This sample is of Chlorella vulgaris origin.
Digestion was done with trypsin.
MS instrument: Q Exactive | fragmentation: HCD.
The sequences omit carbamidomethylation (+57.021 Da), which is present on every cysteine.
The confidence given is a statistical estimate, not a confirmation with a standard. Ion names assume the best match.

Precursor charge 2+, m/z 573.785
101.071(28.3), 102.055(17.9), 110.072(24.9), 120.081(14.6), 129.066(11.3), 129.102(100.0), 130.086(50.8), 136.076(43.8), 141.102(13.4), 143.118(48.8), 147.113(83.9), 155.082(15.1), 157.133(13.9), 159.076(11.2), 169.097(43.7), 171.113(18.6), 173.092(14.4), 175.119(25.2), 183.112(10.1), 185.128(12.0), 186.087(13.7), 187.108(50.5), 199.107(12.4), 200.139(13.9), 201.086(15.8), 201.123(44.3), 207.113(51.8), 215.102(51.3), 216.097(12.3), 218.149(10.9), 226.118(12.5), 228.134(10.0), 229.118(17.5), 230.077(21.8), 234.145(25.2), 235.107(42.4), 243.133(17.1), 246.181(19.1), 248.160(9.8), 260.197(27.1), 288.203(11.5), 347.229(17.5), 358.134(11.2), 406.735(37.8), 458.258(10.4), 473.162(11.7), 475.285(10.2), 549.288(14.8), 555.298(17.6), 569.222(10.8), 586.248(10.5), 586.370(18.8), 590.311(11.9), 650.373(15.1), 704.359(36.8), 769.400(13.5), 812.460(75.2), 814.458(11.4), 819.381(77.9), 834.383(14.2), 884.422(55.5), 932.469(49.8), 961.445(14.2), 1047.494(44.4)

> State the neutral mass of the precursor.
Take the m/z, subtract 1.00728, multiply what remains by 2, and you get 1145.555 Da.

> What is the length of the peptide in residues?
It has 10 residues.

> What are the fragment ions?
- 101.071: Q immonium
- 129.102: y1-H2O
- 130.086: y1-NH3
- 147.113: y1
- 187.108: a2
- 215.102: b2
- 234.145: y2
- 347.229: y3
- 358.134: internal-NDQ
- 458.258: y4-NH3
- 473.162: internal-DNDQ
- 475.285: y4
- 590.311: y5
- 704.359: y6
- 819.381: y7
- 932.469: y8
- 1047.494: y9

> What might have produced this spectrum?
VDIDNDQLSK
Confidence: 99%
Next best: -

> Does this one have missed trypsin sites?
No missed sites.

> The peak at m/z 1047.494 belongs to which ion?
m/z 1047.494 is assigned as y9, that is, the last 9 residues (DIDNDQLSK), charge 1+.